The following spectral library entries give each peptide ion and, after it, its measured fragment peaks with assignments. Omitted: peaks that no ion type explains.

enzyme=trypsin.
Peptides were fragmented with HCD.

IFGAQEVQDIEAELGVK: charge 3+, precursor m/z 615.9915
745.406[100] = y7
973.516[36] = y9
646.319[34] = b6
416.286[33] = y4
303.202[28] = y3
233.165[23] = a2
858.501[22] = y8
727.396[20] = y7-H2O
201.123[18] = int EV-CO
988.471[17] = b9
545.328[15] = y5
258.108[14] = int QE
244.092[14] = int QD
318.181[12] = b3
404.192[12] = int FGAQ
261.160[12] = b2
517.275[11] = b5
500.247[10] = b5-NH3
485.236[9] = int QEVQ
357.177[9] = int QEV
147.112[8] = y1
257.125[8] = int GAQ
389.220[8] = b4
386.168[8] = int GAQE
229.118[7] = int EV
728.381[7] = y7-NH3
200.104[6] = int AQ
542.792[4] = y10-H2O++ iso1
330.130[4] = int EAE
243.135[4] = int IE
343.160[3] = int VQD
527.321[3] = y5-H2O
246.181[3] = y2
629.299[3] = b6-NH3
489.284[3] = a5
542.285[3] = y10-H2O++
276.135[3] = int FGA
Match probability: 0.99

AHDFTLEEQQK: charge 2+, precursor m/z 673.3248
209.103[100] = b2
1137.546[55] = y9
324.128[38] = b3
181.108[27] = a2
1022.518[27] = y8
477.232[18] = int DFTL
147.112[17] = y1
258.144[15] = y2-NH3
661.315[15] = y5
386.204[14] = y3-NH3
343.163[9] = b6++
875.444[9] = y7
637.805[9] = y10++
943.425[8] = b8
814.375[8] = b7
532.273[8] = y4
253.093[7] = int HD
257.160[7] = y2-H2O
1121.531[6] = y9-NH3 iso1
1120.535[5] = y9-NH3
471.204[5] = b4
385.216[5] = y3-H2O
364.150[4] = int DFT
Match probability: 0.99

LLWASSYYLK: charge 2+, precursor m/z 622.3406
159.092[100] = W immonium
199.180[95] = a2
1017.504[81] = y8
831.424[72] = y7
760.389[60] = y6
227.175[30] = b2
423.259[27] = y3
147.113[20] = y1
320.125[16] = int SSY-H2O
500.745[16] = y8-NH3++
260.197[14] = y2
586.325[13] = y4
673.356[13] = y5
258.124[11] = int WA
338.135[11] = int SSY
230.129[6] = int WA-CO
1130.585[5] = y9
413.257[5] = b3
345.157[3] = int WAS
327.136[3] = int YY
Match probability: 0.99

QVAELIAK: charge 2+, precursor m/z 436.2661
644.396[100] = y6
218.149[84] = y2
427.260[82] = p-H2O++
523.287[66] = b5-H2O
147.113[56] = y1
200.139[55] = a2
444.318[49] = y4
201.087[46] = int AE
314.170[46] = int AEL
410.203[38] = b4-H2O
331.233[33] = y3
573.358[32] = y5
636.371[24] = b6-H2O
210.123[21] = b2-H2O
411.188[20] = b4-NH3
173.092[18] = int AE-CO
282.145[13] = b3-NH3
211.107[10] = b2-NH3
555.348[10] = y5-H2O
199.180[9] = int LI-CO
201.123[9] = y2-NH3
281.160[8] = b3-H2O
743.468[5] = y7
707.409[5] = b7-H2O
626.387[5] = y6-H2O
243.134[4] = int EL
215.139[4] = int EL-CO
227.175[3] = int LI
143.117[3] = int VA-CO
157.134[3] = int IA-CO
228.132[3] = b2
171.113[3] = int VA
185.129[3] = int IA
Match probability: 0.99

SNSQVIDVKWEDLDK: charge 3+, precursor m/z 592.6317
805.371[100] = y6
202.082[55] = b2
1147.563[48] = y9
933.462[44] = y7
185.055[38] = b2-NH3
315.167[37] = int SQV
680.363[36] = y11++
1260.654[35] = y10
289.113[35] = b3
147.113[35] = y1
516.774[31] = y8++
262.140[29] = y2
328.187[27] = int VID
735.881[25] = y12-NH3++
490.253[23] = y4
631.329[23] = y10++ iso1
375.225[23] = y3
1032.536[21] = y8
467.239[20] = y7++
619.297[20] = y5
630.830[19] = y10++
574.791[19] = y9++ iso1
159.092[19] = W immonium
271.104[18] = b3-H2O
574.287[16] = y9++
400.146[13] = b4-NH3
272.087[9] = b3-NH3
Match probability: 0.99